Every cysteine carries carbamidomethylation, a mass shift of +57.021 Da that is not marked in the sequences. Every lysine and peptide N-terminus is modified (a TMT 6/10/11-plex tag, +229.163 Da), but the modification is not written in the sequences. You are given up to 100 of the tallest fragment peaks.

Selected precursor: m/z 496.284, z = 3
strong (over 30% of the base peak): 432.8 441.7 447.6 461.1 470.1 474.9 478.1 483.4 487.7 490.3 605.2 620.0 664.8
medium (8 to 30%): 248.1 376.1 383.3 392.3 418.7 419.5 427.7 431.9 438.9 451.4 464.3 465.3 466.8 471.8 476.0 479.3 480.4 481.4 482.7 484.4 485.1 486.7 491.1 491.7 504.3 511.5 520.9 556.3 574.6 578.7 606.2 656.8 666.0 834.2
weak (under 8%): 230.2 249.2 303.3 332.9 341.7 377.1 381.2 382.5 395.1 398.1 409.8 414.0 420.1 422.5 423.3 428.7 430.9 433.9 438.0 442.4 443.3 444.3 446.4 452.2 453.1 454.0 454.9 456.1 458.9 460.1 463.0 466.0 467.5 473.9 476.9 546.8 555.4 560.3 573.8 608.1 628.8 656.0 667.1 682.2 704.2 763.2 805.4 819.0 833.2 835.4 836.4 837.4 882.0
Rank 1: NHSNTVTGAK [0.99]
PTMs: only the fixed ones
Chemical formula: C57[13C]8H109N17[15N]2O20
Matched intensity: 37%
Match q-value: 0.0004
Taxon: Mus musculus
Measured neutral mass: 1485.830 Da
What each peak is:
ion	m/z
y1 or y9-H2O³⁺	376.1
b5-H2O²⁺	383.3
b5²⁺	392.3
b6-H2O²⁺	432.8
b6²⁺	441.7
y2	447.6
b2-NH3	464.3
b2	481.4
b7-H2O²⁺	483.4
parent-H2O³⁺	490.3
y3	504.3
b8²⁺	520.9
b9²⁺	556.3
y4	605.2
y4 13C	606.2

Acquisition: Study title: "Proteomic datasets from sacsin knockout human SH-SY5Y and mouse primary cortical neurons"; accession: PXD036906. Material from Mus musculus was analysed. Proteolysis was carried out with trypsin. Note that fragmentation was by CID. The fragment scans are low resolution (about ±0.5 m/z).